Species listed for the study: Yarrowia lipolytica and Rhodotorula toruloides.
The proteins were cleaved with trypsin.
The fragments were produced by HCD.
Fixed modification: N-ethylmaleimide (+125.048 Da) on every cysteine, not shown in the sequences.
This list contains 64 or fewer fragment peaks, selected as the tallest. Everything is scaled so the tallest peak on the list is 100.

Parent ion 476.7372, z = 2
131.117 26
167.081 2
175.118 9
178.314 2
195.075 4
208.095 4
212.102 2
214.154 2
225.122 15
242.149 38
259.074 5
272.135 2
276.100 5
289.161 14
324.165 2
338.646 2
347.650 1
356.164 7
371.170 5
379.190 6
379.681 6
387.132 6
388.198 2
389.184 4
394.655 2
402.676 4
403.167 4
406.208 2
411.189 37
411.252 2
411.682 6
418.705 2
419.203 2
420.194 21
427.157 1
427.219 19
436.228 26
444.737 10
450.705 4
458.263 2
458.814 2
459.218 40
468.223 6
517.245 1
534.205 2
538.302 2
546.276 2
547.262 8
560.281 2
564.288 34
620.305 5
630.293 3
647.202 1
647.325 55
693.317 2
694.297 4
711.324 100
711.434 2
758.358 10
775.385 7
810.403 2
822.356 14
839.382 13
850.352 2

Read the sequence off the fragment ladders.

Taking the precursor at m/z 476.7372 with its charge of 2+, we get a neutral mass of 951.460 Da.

Start at 19.018 (water plus a proton) and follow the y series from the C-terminus:
y1 175.118: +156.100 = R
y2 289.161: +114.043 = N
y3 436.228: +147.067 = F
y4 564.288: +128.060 = Q
y5 711.324: +147.036 = M(+15.99)
y6 839.382: +128.058 = Q
Whole peptide (MH+) minus the last y ion: 113.09 = L/I

b series, N-terminal residue first, counted from a proton (1.007):
b2 242.149: +241.142 = a gap that may be L/I + Q (this step gives no order)
b3 389.184: +147.035 = M(+15.99)
b4 517.245: +128.061 = Q
From the last b ion to the whole peptide (MH+ - H2O): 417.21 = residues left unassigned

We match the spectrum to LQM(+15.99)QFNR, calculated mass 951.460 Da. Note that the steps do not separate L from I.

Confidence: 99%
Peak identities:
mz,ion
175.118,y1
289.161,y2
436.228,y3
564.288,y4
711.324,y5
356.164,y5 2+
839.382,y6
420.194,y6 2+
242.149,b2
389.184,b3
517.245,b4
272.135,y2-NH3
419.203,y3-NH3
546.276,y4-H2O
547.262,y4-NH3
647.325,y5-CH4SO
694.297,y5-NH3
324.165,y5-CH4SO 2+
347.650,y5-NH3 2+
775.385,y6-CH4SO
822.356,y6-NH3
411.682,y6-NH3 2+
225.122,b2-NH3
371.170,b3-H2O
214.154,a2
444.737,precursor-CH4SO 2+
468.223,precursor-NH3 2+
276.100,int QM(+15.99)